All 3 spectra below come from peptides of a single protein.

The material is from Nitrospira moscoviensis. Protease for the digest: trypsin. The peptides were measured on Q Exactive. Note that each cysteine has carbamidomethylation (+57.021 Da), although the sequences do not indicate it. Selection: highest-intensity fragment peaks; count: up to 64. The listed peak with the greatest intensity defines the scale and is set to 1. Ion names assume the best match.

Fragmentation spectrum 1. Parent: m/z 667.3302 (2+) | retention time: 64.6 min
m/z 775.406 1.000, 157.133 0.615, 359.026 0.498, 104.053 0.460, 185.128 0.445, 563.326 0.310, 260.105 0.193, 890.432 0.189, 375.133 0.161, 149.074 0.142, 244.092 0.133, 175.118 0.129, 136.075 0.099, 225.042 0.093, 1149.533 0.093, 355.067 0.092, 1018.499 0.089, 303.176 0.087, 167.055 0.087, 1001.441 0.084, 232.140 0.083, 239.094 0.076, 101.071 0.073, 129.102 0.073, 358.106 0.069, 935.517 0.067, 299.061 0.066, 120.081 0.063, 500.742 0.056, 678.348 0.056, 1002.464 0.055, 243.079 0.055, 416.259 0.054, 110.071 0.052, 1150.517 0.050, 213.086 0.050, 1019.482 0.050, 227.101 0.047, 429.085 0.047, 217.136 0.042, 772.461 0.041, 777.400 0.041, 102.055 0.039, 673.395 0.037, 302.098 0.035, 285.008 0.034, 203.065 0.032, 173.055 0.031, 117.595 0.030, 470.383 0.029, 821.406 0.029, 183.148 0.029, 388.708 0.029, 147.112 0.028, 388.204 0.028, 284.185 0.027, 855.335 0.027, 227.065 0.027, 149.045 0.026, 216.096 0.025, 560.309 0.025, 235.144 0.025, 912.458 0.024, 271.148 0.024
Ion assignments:
imm Q 101.071
imm M 104.053
imm F 120.081
a(2) 157.133
y(1) 175.118
b(2) 185.128
internal DP 213.086
internal QD-28 216.096
y(2) 232.140
internal QD 244.092
internal MQ 260.105
y(3) 303.176
internal MQD 375.133
y(7)(2+) 388.204
y(4) 416.259
y(9)-18(2+) 500.742
y(5) 563.326
y(6) 678.348
y(7) 775.406
y(8) 890.432
y(9) 1018.499
y(10) 1149.533
Possible sequences:
1. AIMQDPDFLAGR (0.99)

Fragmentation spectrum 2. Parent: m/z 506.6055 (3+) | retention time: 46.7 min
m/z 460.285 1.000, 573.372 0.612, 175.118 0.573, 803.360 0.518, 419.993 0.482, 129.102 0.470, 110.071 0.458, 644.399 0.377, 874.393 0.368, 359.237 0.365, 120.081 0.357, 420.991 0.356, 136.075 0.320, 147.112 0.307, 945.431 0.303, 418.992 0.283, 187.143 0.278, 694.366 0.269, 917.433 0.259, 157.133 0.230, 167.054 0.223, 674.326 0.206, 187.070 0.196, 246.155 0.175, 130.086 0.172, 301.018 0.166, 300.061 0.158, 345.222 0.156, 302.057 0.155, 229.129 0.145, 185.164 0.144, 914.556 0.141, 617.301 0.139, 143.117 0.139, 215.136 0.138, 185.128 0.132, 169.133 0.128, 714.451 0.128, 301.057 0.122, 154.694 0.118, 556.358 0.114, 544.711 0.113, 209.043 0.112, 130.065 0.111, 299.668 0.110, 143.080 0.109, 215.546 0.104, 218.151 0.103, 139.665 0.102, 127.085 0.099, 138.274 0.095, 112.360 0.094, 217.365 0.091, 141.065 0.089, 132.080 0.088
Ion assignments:
b(2)-17(2+) 127.085
internal AA 143.080
internal AI-28 157.133
y(1) 175.118
internal AI 185.128
internal GE 187.070
internal IT-28 187.143
internal IT 215.136
y(2)-17 229.129
y(2) 246.155
y(3) 359.237
y(4) 460.285
y(5) 573.372
b(5) 617.301
y(6) 644.399
b(6) 674.326
y(13)-17(2+) 694.366
b(7) 803.360
b(8) 874.393
b(9) 945.431
Possible sequences:
1. LRDTMGEAAITIAR (0.99)

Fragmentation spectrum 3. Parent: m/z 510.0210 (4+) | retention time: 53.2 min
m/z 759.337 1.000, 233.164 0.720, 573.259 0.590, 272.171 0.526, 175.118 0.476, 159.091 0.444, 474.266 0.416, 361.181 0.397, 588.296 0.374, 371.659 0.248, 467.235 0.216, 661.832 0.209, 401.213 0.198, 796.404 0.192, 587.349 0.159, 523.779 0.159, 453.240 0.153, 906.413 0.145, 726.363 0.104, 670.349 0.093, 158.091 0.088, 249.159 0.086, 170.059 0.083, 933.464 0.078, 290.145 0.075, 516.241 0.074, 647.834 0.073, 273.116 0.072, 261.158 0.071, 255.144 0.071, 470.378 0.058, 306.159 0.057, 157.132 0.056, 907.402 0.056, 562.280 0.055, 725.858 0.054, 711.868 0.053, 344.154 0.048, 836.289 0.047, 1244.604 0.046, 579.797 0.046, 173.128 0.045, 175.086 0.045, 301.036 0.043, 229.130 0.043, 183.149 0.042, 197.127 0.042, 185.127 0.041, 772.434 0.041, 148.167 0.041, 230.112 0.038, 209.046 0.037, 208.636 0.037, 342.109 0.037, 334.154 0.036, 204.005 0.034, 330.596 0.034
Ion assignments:
y(1)-17 158.091
y(1) 175.118
a(2) 249.159
y(2)-17 273.116
y(2) 290.145
y(3)-17 344.154
y(3) 361.181
b(7)(2+) 467.235
y(4) 474.266
b(8)(2+) 523.779
y(5) 587.349
b(9)(2+) 588.296
b(10)(2+) 661.832
b(11)(2+) 725.858
b(6) 796.404
b(7) 933.464
Possible sequences:
1. YIERPHHIEFQILADR (0.99)
Probably co-isolated: LFWGDEPR [z=2] - b(2) 261.158, y(2) 272.171, y(3) 401.213, y(4) 516.241, y(5) 573.259, y(6) 759.337

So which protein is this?
Pyruvate carboxylase, subunit A (pycA, A0A0K2GAB2).

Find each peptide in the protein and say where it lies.
YIERPHHIEFQILADR (226-241), LRDTMGEAAITIAR (275-288), AIMQDPDFLAGR (448-459).

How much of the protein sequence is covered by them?
The covered part amounts to 42 of 497 residues (8%).